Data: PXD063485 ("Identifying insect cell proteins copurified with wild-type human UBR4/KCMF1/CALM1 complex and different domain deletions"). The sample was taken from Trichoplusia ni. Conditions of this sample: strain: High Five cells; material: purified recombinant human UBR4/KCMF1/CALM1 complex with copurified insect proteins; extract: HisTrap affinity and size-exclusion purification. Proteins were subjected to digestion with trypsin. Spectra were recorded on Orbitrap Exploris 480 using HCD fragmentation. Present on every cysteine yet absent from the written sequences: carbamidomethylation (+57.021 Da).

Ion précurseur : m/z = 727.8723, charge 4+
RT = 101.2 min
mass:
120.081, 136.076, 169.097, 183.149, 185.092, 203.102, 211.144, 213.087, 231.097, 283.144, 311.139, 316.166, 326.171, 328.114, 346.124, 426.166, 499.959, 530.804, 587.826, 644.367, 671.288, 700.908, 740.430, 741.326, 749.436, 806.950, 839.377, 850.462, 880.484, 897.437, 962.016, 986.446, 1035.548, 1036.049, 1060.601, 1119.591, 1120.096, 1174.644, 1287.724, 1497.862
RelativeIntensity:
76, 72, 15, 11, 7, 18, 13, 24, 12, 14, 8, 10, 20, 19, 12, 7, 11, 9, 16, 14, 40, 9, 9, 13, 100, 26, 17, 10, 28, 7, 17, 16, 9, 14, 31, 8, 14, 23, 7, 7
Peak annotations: y7 850.462, y9 +PI 1060.601, y9++ 530.804, y10 +N 1174.644, y10++ 587.826, y11 +I 1287.724, y11++ 644.367, y12++ +L 700.908, y13 +P 1497.862, y13++ 749.436, y13+++ 499.959, y14++ +D 806.950, y15++ +F 880.484, y16++ +Y 962.016, y17++ +F 1035.548, y19++ +PA 1119.591, b2 +TE 231.097, b3 +D 346.124, b6 +PDL 671.288, b8 +PA 839.377, b9 +F 986.446, y13-H2O++ 740.430, b2-H2O 213.087, b3-H2O 328.114, a2 203.102, int PA 169.097, int LP-CO 183.149, int LP 211.144, int FY-CO 283.144, int FY 311.139, int PAF 316.166, int PDL 326.171, int YFD 426.166, int PAFYFD 741.326, Imm-F 120.081, Imm-Y 136.076, y17++ iso1 1036.049, y19++ iso1 1120.096
Assignment: TEDPDLPAFYFDPLINPISHRHSVK
Confidence: 99%
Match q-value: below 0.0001 | Order not shown by the fragments: T1-E2, P4-L6, P7-A8, P17-I18, S19-K25